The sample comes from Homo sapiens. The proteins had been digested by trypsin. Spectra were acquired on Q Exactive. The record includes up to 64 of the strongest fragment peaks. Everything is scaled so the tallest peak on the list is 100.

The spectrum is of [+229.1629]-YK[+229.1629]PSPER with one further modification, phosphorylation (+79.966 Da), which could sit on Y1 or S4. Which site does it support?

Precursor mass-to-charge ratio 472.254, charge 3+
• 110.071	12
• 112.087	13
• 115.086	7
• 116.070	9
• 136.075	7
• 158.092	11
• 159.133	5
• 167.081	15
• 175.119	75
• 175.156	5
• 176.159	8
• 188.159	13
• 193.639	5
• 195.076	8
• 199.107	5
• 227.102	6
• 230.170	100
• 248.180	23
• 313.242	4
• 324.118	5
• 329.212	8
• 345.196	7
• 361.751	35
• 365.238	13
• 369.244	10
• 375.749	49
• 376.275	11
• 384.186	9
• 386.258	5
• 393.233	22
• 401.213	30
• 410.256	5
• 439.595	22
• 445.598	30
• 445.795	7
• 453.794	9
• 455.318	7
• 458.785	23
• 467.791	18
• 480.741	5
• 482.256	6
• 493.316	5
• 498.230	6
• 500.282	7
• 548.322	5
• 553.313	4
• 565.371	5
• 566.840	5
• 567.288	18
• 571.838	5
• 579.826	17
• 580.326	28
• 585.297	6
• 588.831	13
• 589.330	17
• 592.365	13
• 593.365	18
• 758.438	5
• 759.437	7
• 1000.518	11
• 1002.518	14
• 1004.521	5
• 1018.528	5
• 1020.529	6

Evidence: b2(2+) at 375.749 and b1 at 393.233. Fits S4. Does not fit Y1. The modified residue is S4: [+229.1629]-YK[+229.1629]PS[+79.9663]PER.

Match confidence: 98%
Identified fragments: 112.09: immonium R-NH3; 136.08: immonium Y; 158.09: y1-NH3; 175.12: y1; 230.17: whole tag; 365.24: a1; 375.75: b2(2+); 384.19: y3-NH3; 393.23: b1; 401.21: y3; 439.60: precursor-H3PO4(3+); 458.79: b4-H3PO4(2+); 567.29: y5-H3PO4; 571.84: b6-H3PO4(2+); 1004.52: y6-H2O